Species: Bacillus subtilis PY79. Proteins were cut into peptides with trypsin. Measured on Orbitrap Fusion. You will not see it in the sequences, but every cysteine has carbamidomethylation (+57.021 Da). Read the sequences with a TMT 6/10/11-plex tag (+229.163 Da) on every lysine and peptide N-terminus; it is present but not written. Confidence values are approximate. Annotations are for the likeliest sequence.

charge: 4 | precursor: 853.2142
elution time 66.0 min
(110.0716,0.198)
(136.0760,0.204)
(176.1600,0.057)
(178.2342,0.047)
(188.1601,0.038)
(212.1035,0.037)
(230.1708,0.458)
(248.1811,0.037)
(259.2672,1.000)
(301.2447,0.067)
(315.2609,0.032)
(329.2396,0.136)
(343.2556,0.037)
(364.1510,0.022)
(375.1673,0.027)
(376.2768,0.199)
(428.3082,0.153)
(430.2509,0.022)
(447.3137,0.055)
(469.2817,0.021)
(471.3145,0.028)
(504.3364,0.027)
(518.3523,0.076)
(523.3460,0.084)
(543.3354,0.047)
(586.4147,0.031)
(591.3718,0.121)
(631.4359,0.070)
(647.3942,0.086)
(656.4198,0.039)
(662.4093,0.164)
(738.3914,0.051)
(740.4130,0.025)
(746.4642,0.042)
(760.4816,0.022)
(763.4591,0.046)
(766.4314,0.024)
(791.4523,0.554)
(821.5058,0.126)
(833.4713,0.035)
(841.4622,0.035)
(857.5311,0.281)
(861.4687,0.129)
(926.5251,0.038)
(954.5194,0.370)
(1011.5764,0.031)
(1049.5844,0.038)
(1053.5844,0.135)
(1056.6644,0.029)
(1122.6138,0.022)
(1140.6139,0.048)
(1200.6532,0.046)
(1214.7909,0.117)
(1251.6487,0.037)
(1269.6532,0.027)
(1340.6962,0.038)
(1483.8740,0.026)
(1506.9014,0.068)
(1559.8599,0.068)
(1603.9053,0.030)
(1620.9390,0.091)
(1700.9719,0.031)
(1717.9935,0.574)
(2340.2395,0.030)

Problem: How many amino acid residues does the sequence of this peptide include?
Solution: 24 amino acid residues.

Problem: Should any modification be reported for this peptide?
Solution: Negative.

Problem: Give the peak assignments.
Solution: 376.2768 -> y1 +K | 447.3137 -> y2 +A | 518.3523 -> y3 +A | 647.3942 -> y4 +E | 760.4816 -> y5 +I | 857.5311 -> y6 +P | 1214.7909 -> y7 +K | 1506.9014 -> y9 +YE | 1620.9390 -> y10 +N | 1717.9935 -> y11 +P | 329.2396 -> b1 +V | 428.3082 -> b2 +V | 591.3718 -> b3 +Y | 662.4093 -> b4 +A | 791.4523 -> b5 +E | 954.5194 -> b6 +Y | 1053.5844 -> b7 +V | 1140.6139 -> b8 +S | 1269.6532 -> b9 +E | 1340.6962 -> b10 +A | 1603.9053 -> y10-NH3 | 1700.9719 -> y11-NH3 | 2340.2395 -> y17-NH3 | 1122.6138 -> b8-H2O | 1251.6487 -> b9-H2O | 301.2447 -> a1 | 763.4591 -> a5 | 926.5251 -> a6 | 212.1035 -> int PN | 364.1510 -> int YAE | 375.1673 -> int PNY | 861.4687 -> int PNYEK | 110.0716 -> H immonium | 136.0760 -> Y immonium | 230.1708 -> whole tag

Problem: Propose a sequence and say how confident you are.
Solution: VVYAEYVSEATNHPNYEKPIEAAK
Estimated confidence: very high, 99%

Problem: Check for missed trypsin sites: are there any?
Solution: No missed sites.

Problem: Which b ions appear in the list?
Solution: b1, b2, b3, b4, b5, b6, b7, b8, b9 and b10.

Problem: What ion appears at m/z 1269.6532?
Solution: Assignment for m/z 1269.6532: b9, i.e. the first 9 residues (VVYAEYVSE), charge 1+.

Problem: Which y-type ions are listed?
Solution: y1, y2, y3, y4, y5, y6, y7, y9, y10 and y11.